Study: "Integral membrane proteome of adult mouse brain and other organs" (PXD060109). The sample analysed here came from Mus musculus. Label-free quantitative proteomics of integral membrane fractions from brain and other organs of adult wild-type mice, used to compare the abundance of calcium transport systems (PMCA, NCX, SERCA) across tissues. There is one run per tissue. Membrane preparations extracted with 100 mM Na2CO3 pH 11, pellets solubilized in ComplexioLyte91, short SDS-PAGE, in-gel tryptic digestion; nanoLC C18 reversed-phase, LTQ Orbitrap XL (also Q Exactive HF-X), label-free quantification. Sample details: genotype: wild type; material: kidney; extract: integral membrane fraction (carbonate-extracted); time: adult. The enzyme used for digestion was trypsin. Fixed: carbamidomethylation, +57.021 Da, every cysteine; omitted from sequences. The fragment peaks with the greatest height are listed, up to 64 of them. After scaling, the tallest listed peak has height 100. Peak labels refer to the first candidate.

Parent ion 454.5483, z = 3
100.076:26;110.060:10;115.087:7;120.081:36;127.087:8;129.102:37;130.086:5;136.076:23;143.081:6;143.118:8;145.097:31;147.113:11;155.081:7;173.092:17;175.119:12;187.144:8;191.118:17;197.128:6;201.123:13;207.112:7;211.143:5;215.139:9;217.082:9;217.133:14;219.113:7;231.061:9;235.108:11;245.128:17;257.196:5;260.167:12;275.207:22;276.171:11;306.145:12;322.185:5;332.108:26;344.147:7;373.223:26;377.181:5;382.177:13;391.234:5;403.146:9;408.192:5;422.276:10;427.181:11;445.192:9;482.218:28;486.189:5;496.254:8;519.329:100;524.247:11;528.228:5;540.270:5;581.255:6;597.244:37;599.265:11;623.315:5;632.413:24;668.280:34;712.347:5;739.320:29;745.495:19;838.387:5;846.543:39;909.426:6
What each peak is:
- 120.08: imm F
- 136.08: imm Y
- 175.12: y1
- 191.12: a2
- 219.11: b2
- 306.15: YAA internal
- 322.19: y2
- 382.18: b3
- 482.22: y3
- 496.25: a5
- 524.25: b5
- 597.24: y4
- 623.32: b6
- 668.28: y5
- 739.32: y6
- 838.39: y7
- 909.43: y8
Proposed peptides:
1) AFYAAVAADCFR: 99%
PTMs: only the fixed ones
Calculated monoisotopic mass: 1360.6234 Da
Precursor mass error: -0.2 ppm
Share of listed intensity explained: 30%
Bonds covered: 10 of 11
From protein: Solute carrier family 12 member 1 (Slc12a1, P55014)
Position in protein: 742-753
Species: Mus musculus
Measured neutral mass: 1360.623 Da
Probable co-eluting peptide: ATDDITLLPFKK, 3+, precursor 454.59. Ions: y1 147.11, b2 173.09, y2 275.21, b4 403.15, y3 422.28, y4 519.33, y5 632.41, y6 745.50, y7 846.54